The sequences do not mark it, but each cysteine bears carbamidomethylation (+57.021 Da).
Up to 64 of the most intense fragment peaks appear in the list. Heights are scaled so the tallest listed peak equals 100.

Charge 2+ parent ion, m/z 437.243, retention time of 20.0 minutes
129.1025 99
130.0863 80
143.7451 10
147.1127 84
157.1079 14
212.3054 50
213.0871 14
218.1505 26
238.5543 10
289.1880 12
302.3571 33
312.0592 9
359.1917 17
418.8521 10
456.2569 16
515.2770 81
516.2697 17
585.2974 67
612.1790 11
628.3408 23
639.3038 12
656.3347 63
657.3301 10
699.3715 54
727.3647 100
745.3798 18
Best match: RGLEEAAK
How sure: 0.99
PTMs: none
Molecular formula: C36H64N12O13
Calculated monoisotopic mass: 872.4716 Da
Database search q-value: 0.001
From protein: Small ribosomal subunit protein uS2m (MRP4, P32902)
Order taken from the database: G2-E4
Peaks accounted for:
129.1025 99 y1-H2O
130.0863 80 y1-NH3
143.7451 10 unassigned
147.1127 84 y1
157.1079 14 unassigned
212.3054 50 unassigned
213.0871 14 unassigned
218.1505 26 y2
238.5543 10 unassigned
289.1880 12 y3
302.3571 33 unassigned
312.0592 9 unassigned
359.1917 17 y7++
418.8521 10 unassigned
456.2569 16 b4
515.2770 81 unassigned
516.2697 17 unassigned
585.2974 67 b5
612.1790 11 unassigned
628.3408 23 a6
639.3038 12 b6-NH3
656.3347 63 b6
657.3301 10 unassigned
699.3715 54 y7-H2O
727.3647 100 b7
745.3798 18 unassigned

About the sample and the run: Biological source: Saccharomyces cerevisiae. Complexome profiling of yeast mitochondria: digitonin-solubilised mitochondrial protein assemblies were separated by blue native gel electrophoresis, the gel lane was cryo-sliced into 0.3 mm slices and each slice was analysed by quantitative LC-MS to build abundance-mass profiles for the mitochondrial proteome. The profiles were used to find assemblies and quality-control factors at the protein import gate. Recorded for this sample: material: isolated mitochondria; extract: digitonin-solubilised protein complexes, blue native gel slice; fraction: gel slice 113. Peptides were generated by digestion with trypsin. MS used: Orbitrap Exploris 480.